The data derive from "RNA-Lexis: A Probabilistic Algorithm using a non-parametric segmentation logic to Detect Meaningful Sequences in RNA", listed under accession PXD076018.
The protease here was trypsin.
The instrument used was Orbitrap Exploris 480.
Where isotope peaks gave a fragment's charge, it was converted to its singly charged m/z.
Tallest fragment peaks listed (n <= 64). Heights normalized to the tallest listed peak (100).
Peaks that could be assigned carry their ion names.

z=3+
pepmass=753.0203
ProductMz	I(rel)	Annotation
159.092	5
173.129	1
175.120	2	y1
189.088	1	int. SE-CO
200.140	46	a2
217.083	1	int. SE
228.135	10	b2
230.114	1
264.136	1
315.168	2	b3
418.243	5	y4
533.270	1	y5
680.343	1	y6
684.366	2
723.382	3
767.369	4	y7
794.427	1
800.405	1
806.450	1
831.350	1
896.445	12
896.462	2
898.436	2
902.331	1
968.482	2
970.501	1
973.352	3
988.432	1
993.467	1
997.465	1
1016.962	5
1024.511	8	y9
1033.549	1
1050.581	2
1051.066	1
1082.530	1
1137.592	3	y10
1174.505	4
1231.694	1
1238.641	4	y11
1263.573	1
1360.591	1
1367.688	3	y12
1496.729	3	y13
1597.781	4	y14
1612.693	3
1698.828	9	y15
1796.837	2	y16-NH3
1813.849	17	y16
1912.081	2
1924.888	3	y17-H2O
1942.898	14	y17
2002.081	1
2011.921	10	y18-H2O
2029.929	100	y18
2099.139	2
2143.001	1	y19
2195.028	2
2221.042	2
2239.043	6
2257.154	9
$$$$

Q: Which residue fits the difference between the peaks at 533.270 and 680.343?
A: It works out to 147.073, which fits phenylalanine (F) (residue mass 147.068).

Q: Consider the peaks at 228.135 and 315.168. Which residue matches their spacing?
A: gap=87.033; residue=serine (S); residue mass=87.032

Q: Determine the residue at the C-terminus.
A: Arginine, written R.

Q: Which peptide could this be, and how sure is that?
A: [+57.0215]-GLSEDTTEETLKESFDGSVR
Certainty: 0.85
Also possible: -

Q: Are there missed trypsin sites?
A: Yes, 1: after K12.

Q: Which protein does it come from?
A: Nucleolin (NCL, P19338), residues 578 to 597.

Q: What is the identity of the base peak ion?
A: The signal at m/z 2029.929 corresponds to y18, namely the last 18 residues (SEDTTEETLKESFDGSVR), charge 1+.